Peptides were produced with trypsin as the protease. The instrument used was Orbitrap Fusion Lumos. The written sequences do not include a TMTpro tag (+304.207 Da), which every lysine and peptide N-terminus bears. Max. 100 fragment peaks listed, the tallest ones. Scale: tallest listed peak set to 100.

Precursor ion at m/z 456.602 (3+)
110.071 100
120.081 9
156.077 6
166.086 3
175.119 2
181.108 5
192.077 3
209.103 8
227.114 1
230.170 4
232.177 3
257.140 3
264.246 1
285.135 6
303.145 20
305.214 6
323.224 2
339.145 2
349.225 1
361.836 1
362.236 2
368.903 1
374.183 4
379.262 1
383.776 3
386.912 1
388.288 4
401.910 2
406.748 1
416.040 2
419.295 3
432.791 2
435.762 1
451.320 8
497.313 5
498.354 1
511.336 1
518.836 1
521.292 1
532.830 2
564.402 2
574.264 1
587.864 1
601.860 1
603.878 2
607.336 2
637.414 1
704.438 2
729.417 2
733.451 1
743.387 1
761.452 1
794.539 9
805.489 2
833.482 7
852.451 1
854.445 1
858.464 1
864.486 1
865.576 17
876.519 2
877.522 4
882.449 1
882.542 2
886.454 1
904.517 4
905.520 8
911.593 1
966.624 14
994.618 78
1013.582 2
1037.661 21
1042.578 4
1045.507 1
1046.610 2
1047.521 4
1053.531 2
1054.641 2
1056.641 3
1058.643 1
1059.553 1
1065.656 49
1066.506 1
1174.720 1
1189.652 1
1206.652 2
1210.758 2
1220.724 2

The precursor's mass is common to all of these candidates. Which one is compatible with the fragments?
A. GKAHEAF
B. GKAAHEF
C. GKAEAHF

Answer: C
b and y ions matched to peaks: 6 for A, 6 for B and 10 for C.

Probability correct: 98%
Matched peaks:
110.071 → immonium H
994.618 → b(4)
1065.656 → b(5)
1037.661 → a(5)
303.145 → y(2)
865.576 → b(3)
966.624 → a(4)
794.539 → b(2)
120.081 → immonium F
209.103 → internal AH
285.135 → y(2)-H2O
305.214 → whole tag
181.108 → internal AH-CO
374.183 → y(3)
166.086 → y(1)
362.236 → b(1)
574.264 → y(5)
601.860 → b(6)^2